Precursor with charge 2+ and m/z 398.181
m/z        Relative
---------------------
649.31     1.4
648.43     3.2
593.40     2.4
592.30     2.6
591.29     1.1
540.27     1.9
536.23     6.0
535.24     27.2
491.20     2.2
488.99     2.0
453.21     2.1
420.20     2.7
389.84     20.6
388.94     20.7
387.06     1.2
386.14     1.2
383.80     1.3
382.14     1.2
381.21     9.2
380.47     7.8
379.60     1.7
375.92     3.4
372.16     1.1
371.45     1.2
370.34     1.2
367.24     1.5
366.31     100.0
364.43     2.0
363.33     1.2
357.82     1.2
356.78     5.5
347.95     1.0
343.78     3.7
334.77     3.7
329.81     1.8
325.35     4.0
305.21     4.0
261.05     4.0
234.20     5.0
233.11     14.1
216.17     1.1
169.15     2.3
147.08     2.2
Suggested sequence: M[+15.9949]IDDASK
Estimated probability: 99%
Elemental formula: C31H54N8O14S | Calculated mass: 794.3480 Da | Share of listed intensity explained: 30% | Bond coverage: 5 of 6 | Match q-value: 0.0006 | Order not shown by the fragments: A5-S6
Labelled peaks: 147.08 -> y1; 233.11 -> a2; 261.05 -> b2; 305.21 -> y3; 388.94 -> prec-H2O^2; 420.20 -> y4; 491.20 -> b4; 535.24 -> y5; 536.23 -> y5 13C; 648.43 -> y6

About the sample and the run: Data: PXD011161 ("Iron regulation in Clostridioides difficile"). Species of origin: Clostridioides difficile 050-P50-2011. Recorded for this sample: material: cells (cytoplasmic proteome); genotype: wild type; treatment: low iron; dose: 0.2 µM iron; time: exponential growth phase; medium: Clostridium difficile minimal medium (CDMM). Enzymatic digestion was performed using trypsin. Which instrument and fragmentation? LTQ Orbitrap Elite and CID. Fragments were measured at unit resolution, so match them within 0.5 m/z.